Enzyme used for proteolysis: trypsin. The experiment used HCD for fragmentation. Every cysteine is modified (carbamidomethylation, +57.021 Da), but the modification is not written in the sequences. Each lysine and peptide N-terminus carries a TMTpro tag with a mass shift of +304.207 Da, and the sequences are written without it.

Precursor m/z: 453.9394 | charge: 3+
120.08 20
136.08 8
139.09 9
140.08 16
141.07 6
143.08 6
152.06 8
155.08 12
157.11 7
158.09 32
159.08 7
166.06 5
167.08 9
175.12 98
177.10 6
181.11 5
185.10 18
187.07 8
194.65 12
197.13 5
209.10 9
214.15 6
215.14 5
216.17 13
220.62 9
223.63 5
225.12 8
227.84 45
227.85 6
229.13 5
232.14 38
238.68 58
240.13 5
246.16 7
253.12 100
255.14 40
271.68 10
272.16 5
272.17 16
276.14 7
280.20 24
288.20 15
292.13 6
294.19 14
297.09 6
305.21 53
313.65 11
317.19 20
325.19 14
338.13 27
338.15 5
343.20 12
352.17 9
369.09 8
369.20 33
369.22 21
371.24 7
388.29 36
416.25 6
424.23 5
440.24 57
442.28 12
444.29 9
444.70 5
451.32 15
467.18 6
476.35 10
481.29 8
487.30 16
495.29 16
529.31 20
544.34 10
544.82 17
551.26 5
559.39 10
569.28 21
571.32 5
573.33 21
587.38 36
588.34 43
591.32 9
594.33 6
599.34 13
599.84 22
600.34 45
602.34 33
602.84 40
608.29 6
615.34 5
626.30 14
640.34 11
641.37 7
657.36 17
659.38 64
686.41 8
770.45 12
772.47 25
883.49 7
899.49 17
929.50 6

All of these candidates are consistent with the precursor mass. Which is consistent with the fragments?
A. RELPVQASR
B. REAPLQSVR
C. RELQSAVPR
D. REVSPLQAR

Best fit: C

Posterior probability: 0.99
Interpreted peaks: y1-18 = 157.11, y1-17 = 158.09, y1 = 175.12, y2-17 = 255.14, y2 = 272.17, tag ion = 305.21, y3 = 371.24, b4^2 = 416.25, y4 = 442.28, b6^2 = 495.29, y5 = 529.31, b7^2 = 544.82, b2-17 = 573.33, y6-17 = 640.34, y6 = 657.36, b3-17 = 686.41, y7 = 770.45, y8 = 899.49